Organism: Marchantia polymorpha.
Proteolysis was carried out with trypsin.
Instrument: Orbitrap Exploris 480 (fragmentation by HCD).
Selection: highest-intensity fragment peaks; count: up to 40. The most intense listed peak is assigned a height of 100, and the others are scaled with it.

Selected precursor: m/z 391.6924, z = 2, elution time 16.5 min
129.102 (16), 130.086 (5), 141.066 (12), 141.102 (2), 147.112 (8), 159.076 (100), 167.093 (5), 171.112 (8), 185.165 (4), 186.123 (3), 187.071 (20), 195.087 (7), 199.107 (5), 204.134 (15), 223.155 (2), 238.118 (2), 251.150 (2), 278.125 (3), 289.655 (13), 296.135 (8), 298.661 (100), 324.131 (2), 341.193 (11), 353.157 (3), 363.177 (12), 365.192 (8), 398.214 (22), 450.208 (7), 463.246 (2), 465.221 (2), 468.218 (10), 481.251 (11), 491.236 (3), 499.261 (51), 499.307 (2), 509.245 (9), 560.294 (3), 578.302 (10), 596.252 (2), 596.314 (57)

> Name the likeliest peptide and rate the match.
DAPTGHGK [firm, 99%]

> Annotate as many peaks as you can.
y1 at 147.112, y2 at 204.134, y3 at 341.193, y4 at 398.214, y5 at 499.261, y6 at 596.314, y6^2 at 298.661, b2 at 187.071, y1-H2O at 129.102, y1-NH3 at 130.086, y2-H2O at 186.123, y5-H2O at 481.251, y6-H2O at 578.302, y6-H2O^2 at 289.655, a2 at 159.076, int. GH-CO at 167.093, int. PT-CO at 171.112, int. GH at 195.087, int. PT at 199.107, int. TGH-H2O at 278.125, int. TGH at 296.135, int. TGHG at 353.157, int. PTGHG at 450.208